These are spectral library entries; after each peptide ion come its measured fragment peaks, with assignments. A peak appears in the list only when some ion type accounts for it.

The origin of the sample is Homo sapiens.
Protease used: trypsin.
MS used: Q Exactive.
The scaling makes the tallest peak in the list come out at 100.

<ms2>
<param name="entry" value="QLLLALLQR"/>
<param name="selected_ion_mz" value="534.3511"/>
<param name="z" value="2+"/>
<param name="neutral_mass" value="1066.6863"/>
<mz_values>157.133 175.118 185.128 199.179 214.154 224.138 225.122 227.174 242.149 286.149 298.210 303.175 337.223 338.203 355.232 416.258 450.303 451.292 522.330 525.343 529.344 600.381 713.464 826.547</mz_values>
<intensity_values>4 28 6 13 45 33 7 8 28 8 8 7 16 22 21 21 6 9 6 39 40 85 78 100</intensity_values>
<annotation>"internal LA-CO" "y1" "internal LA" "internal LL-CO" "a2" "b2-H2O" "b2-NH3" "internal LL" "b2" "y2-NH3" "internal LLA" "y2" "b3-H2O" "b3-NH3" "b3" "y3" "b4-H2O" "b4-NH3" "b5-NH3" "parent-H2O++" "y4" "y5" "y6" "y7"</annotation>
</ms2>
Match confidence: confident

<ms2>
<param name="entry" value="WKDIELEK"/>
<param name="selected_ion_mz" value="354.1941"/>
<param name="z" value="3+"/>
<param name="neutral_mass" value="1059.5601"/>
<mz_values>147.112 159.091 258.144 276.154 298.154 328.156 348.517 358.158 389.239 413.180 429.236 430.206 437.747 500.269 518.279 631.365 728.379 746.392</mz_values>
<intensity_values>100 65 96 53 34 15 17 11 69 45 21 22 20 50 38 13 12 29</intensity_values>
<annotation>"y1" "imm W" "y2-H2O" "y2" "b2-NH3" "b5-NH3++" "parent-NH3+++" "internal DIE" "y3" "b3-NH3" "y7-NH3++" "b3" "y7++" "y4-H2O" "y4" "y5" "y6-H2O" "y6"</annotation>
</ms2>
Match confidence: confident

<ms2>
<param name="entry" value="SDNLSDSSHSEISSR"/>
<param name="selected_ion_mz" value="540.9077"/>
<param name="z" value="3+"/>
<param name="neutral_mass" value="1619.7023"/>
<mz_values>175.071 175.118 200.139 203.065 225.097 228.133 299.097 317.108 349.183 399.197 408.201 451.719 462.268 495.234 543.745 552.748 587.258 591.311 596.263 644.299 652.802 678.340 701.312 709.828 815.392 902.428 989.459 1104.487 1191.533 1192.536</mz_values>
<intensity_values>27 20 22 34 9 10 9 31 14 10 23 8 14 32 12 28 18 15 100 6 23 61 15 16 18 11 10 12 11 13</intensity_values>
<annotation>"a2" "y1" "internal NL-CO" "b2" "internal SH" "internal NL" "b3-H2O" "b3" "y3" "y7-H2O++" "y7++" "y8++" "y4" "y9++" "y10-H2O++" "y10++" "y11-H2O++" "y5" "y11++" "y12-NH3++" "y12++" "y6" "y13-NH3++" "y13++" "y7" "y8" "y9" "y10" "y11" "y11 iso1"</annotation>
</ms2>
Match confidence: confident

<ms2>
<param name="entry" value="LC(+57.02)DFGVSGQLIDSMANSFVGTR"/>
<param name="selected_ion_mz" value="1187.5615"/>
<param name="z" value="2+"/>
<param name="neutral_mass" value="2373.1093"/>
<mz_values>175.118 235.107 263.101 273.120 274.120 276.064 304.163 320.123 333.188 389.146 391.195 419.190 423.130 432.256 480.154 508.222 536.217 579.318 593.235 649.301 666.356 692.304 780.397 851.440 964.424 982.468 1069.503 1077.513 1184.533 1190.604 1297.620 1410.703 1521.727 1538.768 1595.776 1665.787 1682.810 1781.885 1838.898</mz_values>
<intensity_values>14 6 5 6 13 12 5 14 38 32 6 11 8 16 10 6 8 12 12 5 10 14 19 24 10 8 46 5 69 8 41 37 10 11 41 10 100 13 20</intensity_values>
<annotation>"y1" "internal SF" "internal DF" "internal SGQ" "b2" "internal C(+57.02)D" "internal FGV" "internal DFG" "y3" "b3" "internal FGVS" "internal DFGV" "internal C(+57.02)DF" "y4" "internal C(+57.02)DFG" "a4" "b4" "y5" "b5" "y12++" "y6" "b6" "y7" "y8" "b9" "y9" "y10" "b10" "y11" "b11" "y12" "y13" "y14-NH3" "y14" "y15" "y16-NH3" "y16" "y17" "y18"</annotation>
</ms2>
Match confidence: confident

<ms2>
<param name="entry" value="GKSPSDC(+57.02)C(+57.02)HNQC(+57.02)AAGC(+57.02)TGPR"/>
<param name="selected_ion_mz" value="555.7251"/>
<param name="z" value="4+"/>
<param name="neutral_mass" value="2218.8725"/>
<mz_values>175.118 185.090 186.124 255.145 272.171 273.153 329.191 430.239 590.271 636.245 647.290 716.260 718.327 751.774</mz_values>
<intensity_values>11 10 27 13 32 15 24 54 27 30 100 20 66 15</intensity_values>
<annotation>"y1" "internal SP" "b2" "b3-H2O" "y2" "b3" "y3" "y4" "y5" "b11++" "y6" "b12++" "y7" "b13++"</annotation>
</ms2>
Match confidence: confident

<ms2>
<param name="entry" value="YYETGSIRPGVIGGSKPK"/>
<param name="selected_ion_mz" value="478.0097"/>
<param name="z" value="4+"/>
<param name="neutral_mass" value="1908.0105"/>
<mz_values>147.112 171.112 198.123 216.133 226.154 244.165 258.660 265.117 287.170 293.112 299.138 327.132 330.175 516.313 573.333 604.876 648.391 659.840 676.901 686.419 727.426 791.946</mz_values>
<intensity_values>10 6 9 13 15 39 6 20 13 13 100 22 6 16 95 9 10 7 34 10 33 7</intensity_values>
<annotation>"y1" "internal IG" "internal SK-H2O" "internal SK" "y2-H2O" "y2" "y5++" "internal YE-CO" "y6++" "internal YE" "a2" "b2" "internal GGSK" "y5" "y6" "y12++" "y13++" "b12-H2O++" "y14++" "y7" "y15++" "y16++"</annotation>
</ms2>
Match confidence: confident